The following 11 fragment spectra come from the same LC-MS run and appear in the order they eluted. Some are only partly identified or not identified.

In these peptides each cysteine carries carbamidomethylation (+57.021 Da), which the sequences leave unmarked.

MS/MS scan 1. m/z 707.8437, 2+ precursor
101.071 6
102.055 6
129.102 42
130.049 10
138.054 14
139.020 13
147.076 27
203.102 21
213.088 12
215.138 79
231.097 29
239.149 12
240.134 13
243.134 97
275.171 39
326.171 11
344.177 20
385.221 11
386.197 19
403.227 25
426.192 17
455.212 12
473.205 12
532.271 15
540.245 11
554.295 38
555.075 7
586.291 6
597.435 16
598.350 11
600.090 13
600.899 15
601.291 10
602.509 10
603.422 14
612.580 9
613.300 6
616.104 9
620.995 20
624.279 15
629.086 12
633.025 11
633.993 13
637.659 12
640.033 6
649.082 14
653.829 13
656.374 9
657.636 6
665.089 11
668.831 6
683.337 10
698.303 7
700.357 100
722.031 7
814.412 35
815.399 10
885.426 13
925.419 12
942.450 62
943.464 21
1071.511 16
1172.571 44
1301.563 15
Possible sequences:
  IETEGANPAEQKQ - 0.99
Modified residues: none
Taxon: Bacillus subtilis
Precursor neutral mass: 1413.673 Da
Peak annotations:
| m/z | ion |
|---|---|
| 101.07 | imm. Q |
| 102.06 | imm. E |
| 130.05 | y1-NH3 |
| 147.08 | y1 |
| 203.10 | int(ET-CO) |
| 213.09 | int(ET-H2O) |
| 215.14 | a2 |
| 231.10 | int(ET) |
| 243.13 | b2 |
| 275.17 | y2 |
| 326.17 | b3-H2O |
| 344.18 | b3 |
| 385.22 | y3-H2O |
| 386.20 | y3-NH3 |
| 403.23 | y3 |
| 455.21 | b4-H2O |
| 532.27 | y4 |
| 554.30 | int(PAEQK) |
| 586.29 | y5-NH3 |
| 601.29 | b6 |
| 683.34 | y6-NH3 |
| 698.30 | b7-NH3 |
| 700.36 | y6 |
| 814.41 | y7 |
| 885.43 | y8 |
| 942.45 | y9 |
| 1071.51 | y10 |
| 1172.57 | y11 |

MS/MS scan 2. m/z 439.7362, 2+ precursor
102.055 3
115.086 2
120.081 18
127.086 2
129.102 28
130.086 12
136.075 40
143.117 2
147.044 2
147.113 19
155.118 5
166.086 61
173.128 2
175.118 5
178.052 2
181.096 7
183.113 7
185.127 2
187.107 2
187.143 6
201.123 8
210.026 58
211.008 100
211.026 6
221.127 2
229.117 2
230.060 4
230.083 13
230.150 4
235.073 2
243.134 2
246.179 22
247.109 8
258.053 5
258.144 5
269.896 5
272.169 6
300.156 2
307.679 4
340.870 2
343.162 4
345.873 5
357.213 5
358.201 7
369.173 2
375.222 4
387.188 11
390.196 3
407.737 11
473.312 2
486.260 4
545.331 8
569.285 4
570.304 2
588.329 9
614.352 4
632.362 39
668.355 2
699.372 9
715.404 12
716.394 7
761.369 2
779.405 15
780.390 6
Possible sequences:
  VM[Oxidation]SGIEVK - 0.99
Modified residues: oxidation on M2
Taxon: Bacillus subtilis
Precursor neutral mass: 877.458 Da
Peak annotations:
| m/z | ion |
|---|---|
| 102.06 | imm. E |
| 129.10 | y1-H2O |
| 130.09 | y1-NH3 |
| 147.11 | y1 |
| 183.11 | b2-CH4SO |
| 246.18 | y2 |
| 247.11 | b2 |
| 258.14 | int(SGI) |
| 300.16 | int(GIE) |
| 307.68 | y6-H2O++ |
| 357.21 | y3-H2O |
| 358.20 | y3-NH3 |
| 375.22 | y3 |
| 387.19 | int(SGIE) |
| 390.20 | y7++ |
| 407.74 | p-CH4SO++ |
| 545.33 | y5 |
| 614.35 | y6-H2O |
| 632.36 | y6 |
| 668.36 | b7-CH4SO |
| 779.41 | y7 |

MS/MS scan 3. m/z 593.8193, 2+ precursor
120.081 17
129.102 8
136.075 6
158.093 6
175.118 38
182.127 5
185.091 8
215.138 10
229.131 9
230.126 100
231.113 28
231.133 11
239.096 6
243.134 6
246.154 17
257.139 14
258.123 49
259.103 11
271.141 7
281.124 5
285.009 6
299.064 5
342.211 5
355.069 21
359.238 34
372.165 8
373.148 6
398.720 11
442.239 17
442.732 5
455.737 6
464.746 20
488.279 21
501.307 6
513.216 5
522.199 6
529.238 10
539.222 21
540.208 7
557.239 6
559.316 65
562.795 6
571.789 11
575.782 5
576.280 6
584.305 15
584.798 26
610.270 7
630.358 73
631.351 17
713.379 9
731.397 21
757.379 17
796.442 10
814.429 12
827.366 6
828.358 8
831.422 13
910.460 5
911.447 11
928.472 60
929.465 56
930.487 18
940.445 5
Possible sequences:
  ELIGSGEPISGK - 0.45
  anything else - 0.55
Precursor neutral mass: 1185.624 Da
Peak annotations:
| m/z | ion |
|---|---|
| 129.10 | y1-H2O |
| 215.14 | a2 |
| 243.13 | b2 |
| 501.31 | y5 |
| 630.36 | y6 |
| 757.38 | y8-NH3 |
| 831.42 | y9 |

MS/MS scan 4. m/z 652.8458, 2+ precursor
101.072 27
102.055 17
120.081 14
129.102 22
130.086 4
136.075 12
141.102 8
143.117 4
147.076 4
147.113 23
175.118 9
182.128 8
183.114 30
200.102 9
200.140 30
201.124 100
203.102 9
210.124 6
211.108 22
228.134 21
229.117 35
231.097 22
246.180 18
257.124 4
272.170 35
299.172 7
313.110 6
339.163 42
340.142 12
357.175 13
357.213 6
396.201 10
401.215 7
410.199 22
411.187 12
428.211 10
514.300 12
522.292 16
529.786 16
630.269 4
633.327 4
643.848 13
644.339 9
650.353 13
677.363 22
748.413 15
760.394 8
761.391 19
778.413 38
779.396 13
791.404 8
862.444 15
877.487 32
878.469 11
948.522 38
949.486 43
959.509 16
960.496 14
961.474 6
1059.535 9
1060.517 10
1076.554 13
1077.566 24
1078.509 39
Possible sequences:
  QVQ[Deamidated]AVQQFEVK - 0.90
  Q[Deamidated]VQAVQQFEVK - 0.05
These differ only in where the modification sits.
Modified residues: deamidation on Q3
Taxon: Bacillus subtilis
Precursor neutral mass: 1303.677 Da
Peak annotations (top candidate):
| m/z | ion |
|---|---|
| 101.07 | a1 |
| 102.06 | imm. E |
| 120.08 | imm. F |
| 129.10 | y1-H2O |
| 130.09 | y1-NH3 |
| 147.11 | y1 |
| 200.14 | a2 |
| 201.12 | int(VQ[Deamidated]-CO) |
| 210.12 | b2-H2O |
| 211.11 | b2-NH3 |
| 228.13 | b2 |
| 229.12 | int(VQ[Deamidated]) |
| 246.18 | y2 |
| 257.12 | int(QQ) |
| 299.17 | int(AVQ) |
| 339.16 | b3-H2O |
| 357.18 | b3 |
| 357.21 | y3-H2O |
| 410.20 | b4-H2O |
| 411.19 | b4-NH3 |
| 428.21 | b4 |
| 522.29 | y4 |
| 633.33 | y5-NH3 |
| 643.85 | p-H2O++ |
| 644.34 | p-NH3++ |
| 650.35 | y5 |
| 760.39 | y6-H2O |
| 761.39 | y6-NH3 |
| 778.41 | y6 |
| 877.49 | y7 |
| 948.52 | y8 |
| 1059.54 | y9-H2O |
| 1060.52 | y9-NH3 |
| 1077.57 | y9 |

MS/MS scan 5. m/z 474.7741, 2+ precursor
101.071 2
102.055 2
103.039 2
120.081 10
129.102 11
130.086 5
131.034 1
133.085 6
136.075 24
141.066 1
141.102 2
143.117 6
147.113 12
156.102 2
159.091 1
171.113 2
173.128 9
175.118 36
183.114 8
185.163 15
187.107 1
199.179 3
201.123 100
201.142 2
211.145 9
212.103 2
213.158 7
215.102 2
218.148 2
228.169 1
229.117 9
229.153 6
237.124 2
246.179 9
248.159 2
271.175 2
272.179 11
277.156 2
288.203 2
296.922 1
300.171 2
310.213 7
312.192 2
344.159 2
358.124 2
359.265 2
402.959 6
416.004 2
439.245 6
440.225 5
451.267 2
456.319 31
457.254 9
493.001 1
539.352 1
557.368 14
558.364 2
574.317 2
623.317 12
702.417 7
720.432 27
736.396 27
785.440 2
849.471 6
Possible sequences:
  DLYTPLVK - 0.99
Modified residues: none
Taxon: Bacillus subtilis
Precursor neutral mass: 947.534 Da
Peak annotations:
| m/z | ion |
|---|---|
| 129.10 | y1-H2O |
| 130.09 | y1-NH3 |
| 136.08 | imm. Y |
| 147.11 | y1 |
| 185.16 | int(LV-CO) |
| 201.12 | a2 |
| 211.15 | int(PL) |
| 213.16 | int(LV) |
| 228.17 | y2-H2O |
| 229.12 | b2 |
| 229.15 | y2-NH3 |
| 246.18 | y2 |
| 277.16 | int(LY) |
| 310.21 | int(PLV) |
| 312.19 | int(TPL) |
| 359.27 | y3 |
| 456.32 | y4 |
| 539.35 | y5-H2O |
| 557.37 | y5 |
| 702.42 | y6-H2O |
| 720.43 | y6 |

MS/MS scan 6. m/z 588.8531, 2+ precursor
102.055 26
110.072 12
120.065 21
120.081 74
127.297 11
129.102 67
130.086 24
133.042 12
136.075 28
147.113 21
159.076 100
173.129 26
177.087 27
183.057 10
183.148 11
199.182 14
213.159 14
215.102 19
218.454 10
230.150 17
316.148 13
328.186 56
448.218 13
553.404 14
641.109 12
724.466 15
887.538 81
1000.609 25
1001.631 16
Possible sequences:
  KLVVIGGGYIGT - 0.90
Modified residues: none
Taxon: Bacillus subtilis
Precursor neutral mass: 1175.692 Da
Peak annotations:
| m/z | ion |
|---|---|
| 102.06 | y1-H2O |
| 120.07 | y1 |
| 136.08 | imm. Y |
| 159.08 | y2-H2O |
| 177.09 | y2 |
| 213.16 | int(LV) |
| 553.40 | b5 |
| 724.47 | b8 |
| 887.54 | b9 |
| 1000.61 | b10 |

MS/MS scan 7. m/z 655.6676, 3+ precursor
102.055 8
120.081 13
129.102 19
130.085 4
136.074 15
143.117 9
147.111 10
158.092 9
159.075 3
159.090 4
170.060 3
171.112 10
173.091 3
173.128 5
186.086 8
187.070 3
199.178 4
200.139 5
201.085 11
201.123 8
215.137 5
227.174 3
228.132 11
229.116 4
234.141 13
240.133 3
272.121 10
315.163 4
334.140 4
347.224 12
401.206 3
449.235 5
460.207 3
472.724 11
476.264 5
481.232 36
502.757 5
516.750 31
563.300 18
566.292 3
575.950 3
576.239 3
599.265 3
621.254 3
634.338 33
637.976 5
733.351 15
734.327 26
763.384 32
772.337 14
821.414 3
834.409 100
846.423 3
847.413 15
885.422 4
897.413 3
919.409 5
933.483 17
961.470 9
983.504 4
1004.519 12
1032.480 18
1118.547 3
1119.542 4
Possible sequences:
  M[Oxidation]N[Deamidated]KTELINAVAEASELSK - 0.80
  M[Oxidation]NKTELIN[Deamidated]AVAEASELSK - 0.15
These differ only in where the modification sits.
Taxon: Bacillus subtilis
Precursor neutral mass: 1963.981 Da
Peak annotations (top candidate):
| m/z | ion |
|---|---|
| 102.06 | imm. E |
| 129.10 | y1-H2O |
| 130.09 | y1-NH3 |
| 143.12 | int(AV-CO) |
| 147.11 | y1 |
| 158.09 | int(NA-CO) |
| 159.08 | int(AS) |
| 171.11 | int(AV) |
| 173.09 | int(AE-CO) |
| 173.13 | int(LS-CO) |
| 186.09 | int(NA) |
| 199.18 | int(LI-CO) |
| 200.14 | int(IN-CO) |
| 201.09 | int(AE) |
| 201.12 | int(LS) |
| 227.17 | int(LI) |
| 228.13 | int(IN) |
| 234.14 | y2 |
| 272.12 | int(AEA) |
| 347.22 | y3 |
| 472.72 | b8-NH3++ |
| 476.26 | y4 |
| 481.23 | b8++ |
| 502.76 | y10++ |
| 516.75 | b9++ |
| 563.30 | y5 |
| 566.29 | b10++ |
| 621.25 | b5 |
| 634.34 | y6 |
| 734.33 | b6 |
| 763.38 | y7 |
| 834.41 | y8 |
| 847.41 | b7 |
| 933.48 | y9 |
| 961.47 | b8 |
| 1004.52 | y10 |
| 1032.48 | b9 |
| 1118.55 | y11 |
| 1119.54 | y11 iso1 |

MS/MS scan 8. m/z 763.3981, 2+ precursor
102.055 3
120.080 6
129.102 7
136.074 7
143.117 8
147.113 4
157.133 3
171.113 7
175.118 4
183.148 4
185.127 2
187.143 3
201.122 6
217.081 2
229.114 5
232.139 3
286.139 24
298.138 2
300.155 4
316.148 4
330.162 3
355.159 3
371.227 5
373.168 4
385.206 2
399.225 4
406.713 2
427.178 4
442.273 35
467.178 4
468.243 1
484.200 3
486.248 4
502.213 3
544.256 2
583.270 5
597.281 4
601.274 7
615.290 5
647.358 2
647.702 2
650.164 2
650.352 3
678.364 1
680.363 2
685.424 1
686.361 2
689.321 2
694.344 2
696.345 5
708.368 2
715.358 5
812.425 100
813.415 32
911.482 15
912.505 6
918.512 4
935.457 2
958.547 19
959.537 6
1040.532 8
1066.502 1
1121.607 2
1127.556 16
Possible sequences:
  GIDLSQ[Deamidated]VPTGDPLGR - 0.99
Modified residues: deamidation on Q6
Taxon: Bacillus subtilis
Precursor neutral mass: 1524.782 Da
Peak annotations:
| m/z | ion |
|---|---|
| 143.12 | a2 |
| 171.11 | b2 |
| 175.12 | y1 |
| 201.12 | int(LS) |
| 217.08 | int(SQ[Deamidated]) |
| 232.14 | y2 |
| 286.14 | b3 |
| 298.14 | int(DLS-H2O) |
| 316.15 | int(DLS) |
| 330.16 | int(LSQ[Deamidated]) |
| 371.23 | a4 |
| 399.23 | b4 |
| 406.71 | y8++ |
| 442.27 | y4 |
| 468.24 | b5-H2O |
| 486.25 | b5 |
| 597.28 | b6-H2O |
| 615.29 | b6 |
| 696.35 | b7-H2O |
| 715.36 | y7 |
| 812.43 | y8 |
| 911.48 | y9 |
| 1040.53 | y10 |
| 1066.50 | b11-H2O |
| 1127.56 | y11 |

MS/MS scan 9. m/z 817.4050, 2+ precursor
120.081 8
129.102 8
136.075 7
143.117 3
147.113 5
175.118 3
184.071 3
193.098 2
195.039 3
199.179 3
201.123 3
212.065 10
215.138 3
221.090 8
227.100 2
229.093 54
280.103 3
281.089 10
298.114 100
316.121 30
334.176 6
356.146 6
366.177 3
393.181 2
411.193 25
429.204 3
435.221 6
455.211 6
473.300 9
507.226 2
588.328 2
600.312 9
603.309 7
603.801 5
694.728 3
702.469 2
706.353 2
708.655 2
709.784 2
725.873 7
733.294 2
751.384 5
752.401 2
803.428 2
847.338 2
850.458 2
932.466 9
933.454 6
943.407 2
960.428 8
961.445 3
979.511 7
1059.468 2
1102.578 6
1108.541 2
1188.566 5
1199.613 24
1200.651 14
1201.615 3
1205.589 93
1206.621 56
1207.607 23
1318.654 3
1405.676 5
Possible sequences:
  NNSIPEEVYDNLVK - 0.99
Modified residues: none
Taxon: Bacillus subtilis
Precursor neutral mass: 1632.795 Da
Peak annotations:
| m/z | ion |
|---|---|
| 129.10 | y1-H2O |
| 136.08 | imm. Y |
| 147.11 | y1 |
| 201.12 | int(SI) |
| 212.07 | b2-NH3 |
| 227.10 | int(PE) |
| 229.09 | b2 |
| 298.11 | b3-H2O |
| 316.12 | b3 |
| 411.19 | b4-H2O |
| 429.20 | b4 |
| 455.21 | int(PEEV) |
| 473.30 | y4 |
| 588.33 | y5 |
| 603.31 | y10++ |
| 733.29 | int(PEEVYD) |
| 751.38 | y6 |
| 850.46 | y7 |
| 979.51 | y8 |
| 1108.54 | y9 |
| 1188.57 | y10-NH3 |
| 1205.59 | y10 |
| 1318.65 | y11 |

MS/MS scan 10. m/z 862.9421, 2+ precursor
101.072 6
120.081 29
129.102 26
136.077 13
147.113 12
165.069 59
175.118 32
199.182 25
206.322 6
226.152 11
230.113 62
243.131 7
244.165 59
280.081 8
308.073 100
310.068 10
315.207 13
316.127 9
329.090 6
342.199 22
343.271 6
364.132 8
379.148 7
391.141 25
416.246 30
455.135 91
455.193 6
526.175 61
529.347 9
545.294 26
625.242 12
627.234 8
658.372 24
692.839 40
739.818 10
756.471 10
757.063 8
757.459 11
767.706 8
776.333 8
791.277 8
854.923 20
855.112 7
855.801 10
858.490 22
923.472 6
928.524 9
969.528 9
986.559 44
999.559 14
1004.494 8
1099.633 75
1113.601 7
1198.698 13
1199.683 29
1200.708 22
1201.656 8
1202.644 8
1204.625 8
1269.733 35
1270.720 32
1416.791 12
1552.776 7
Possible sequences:
  M[Oxidation]CFAVLQTVIETAPK with an M+1 precursor - 0.99
Modified residues: oxidation on M1
Taxon: Bacillus subtilis
Precursor neutral mass: 1723.870 Da (M+1 peak)
Peak annotations:
| m/z | ion |
|---|---|
| 101.07 | imm. Q |
| 120.08 | imm. F |
| 129.10 | y1-H2O |
| 147.11 | y1 |
| 226.15 | y2-H2O |
| 230.11 | int(QT) |
| 244.17 | y2 |
| 280.08 | a2 |
| 308.07 | b2 |
| 315.21 | y3 |
| 342.20 | int(VIE) |
| 391.14 | b3-CH4SO |
| 416.25 | y4 |
| 455.14 | b3 |
| 526.18 | b4 |
| 545.29 | y5 |
| 625.24 | b5 |
| 658.37 | y6 |
| 757.46 | y7 |
| 858.49 | y8 |
| 969.53 | y9-NH3 |
| 986.56 | y9 |
| 1099.63 | y10 |
| 1198.70 | y11 |
| 1269.73 | y12 |
| 1416.79 | y13 |

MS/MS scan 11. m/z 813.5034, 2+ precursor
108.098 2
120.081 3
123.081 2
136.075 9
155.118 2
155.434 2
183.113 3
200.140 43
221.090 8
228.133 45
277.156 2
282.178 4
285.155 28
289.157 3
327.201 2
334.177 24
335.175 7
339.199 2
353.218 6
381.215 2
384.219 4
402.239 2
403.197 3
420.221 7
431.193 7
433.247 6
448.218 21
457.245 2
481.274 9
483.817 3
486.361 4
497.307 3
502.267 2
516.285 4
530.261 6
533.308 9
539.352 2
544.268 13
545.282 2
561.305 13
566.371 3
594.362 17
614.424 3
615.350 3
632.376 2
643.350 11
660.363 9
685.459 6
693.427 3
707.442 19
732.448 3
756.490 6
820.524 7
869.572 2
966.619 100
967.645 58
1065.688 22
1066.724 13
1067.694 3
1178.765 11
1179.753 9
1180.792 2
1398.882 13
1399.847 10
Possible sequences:
  NIGYLVPIAAGAILIK - 0.99
Modified residues: none
Taxon: Bacillus subtilis
Precursor neutral mass: 1624.992 Da
Peak annotations:
| m/z | ion |
|---|---|
| 136.08 | imm. Y |
| 200.14 | a2 |
| 221.09 | int(GY) |
| 228.13 | b2 |
| 282.18 | int(PIA) |
| 285.16 | b3 |
| 353.22 | int(PIAA) |
| 420.22 | a4 |
| 431.19 | b4-NH3 |
| 448.22 | b4 |
| 481.27 | int(PIAAGA) |
| 483.82 | y10++ |
| 486.36 | y4 |
| 533.31 | a5 |
| 544.27 | b5-NH3 |
| 561.31 | b5 |
| 614.42 | y6 |
| 632.38 | a6 |
| 643.35 | b6-NH3 |
| 660.36 | b6 |
| 685.46 | y7 |
| 756.49 | y8 |
| 869.57 | y9 |
| 966.62 | y10 |
| 1065.69 | y11 |
| 1178.77 | y12 |
| 1398.88 | y14 |

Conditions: The specimen is from Bacillus subtilis. Recorded for this sample: strain: NCIB3610. The protein sample was treated with trypsin for digestion. Tandem mass spectra were obtained on Q Exactive.